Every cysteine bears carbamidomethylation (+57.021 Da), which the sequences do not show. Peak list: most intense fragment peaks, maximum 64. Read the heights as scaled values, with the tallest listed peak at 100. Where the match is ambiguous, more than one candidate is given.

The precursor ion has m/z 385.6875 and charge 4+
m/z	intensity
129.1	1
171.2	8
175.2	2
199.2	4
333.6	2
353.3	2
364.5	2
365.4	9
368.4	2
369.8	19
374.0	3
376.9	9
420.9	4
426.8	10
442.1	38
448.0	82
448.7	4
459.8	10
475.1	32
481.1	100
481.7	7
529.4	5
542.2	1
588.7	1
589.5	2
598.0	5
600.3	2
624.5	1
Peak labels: 529.4 (y9 2+), 598.0 (y10 2+ +H), 448.0 (y11 3+ +M[Oxidation]), 481.1 (y12 3+ +V), 199.2 (b2 +VV), 442.1 (b8 2+), 171.2 (a2)
Possible identities:
1. VVM[Oxidation]HTNKGDM[Oxidation]TFK: fairly confident
Modifications: oxidation on M3 and oxidation on M10; Calculated mass: 1538.7221 Da; Precursor mass error: -0.8 ppm; Intensity explained: 66%; Bond coverage: 5 of 12; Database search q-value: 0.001; Species: Staphylococcus aureus; Neutral mass: 1538.721 Da

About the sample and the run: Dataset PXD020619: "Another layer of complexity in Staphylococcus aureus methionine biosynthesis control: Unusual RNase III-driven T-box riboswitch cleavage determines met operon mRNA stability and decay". Source organism: Staphylococcus aureus subsp. aureus str. Newman. Conditions of this sample: strain: Newman; material: cells; medium: chemically defined medium without methionine; treatment: methionine addition after methionine deprivation; dose: 10 mM methionine. Digestion of the proteins employed trypsin. MS2 resolution: low (0.5 m/z tolerance).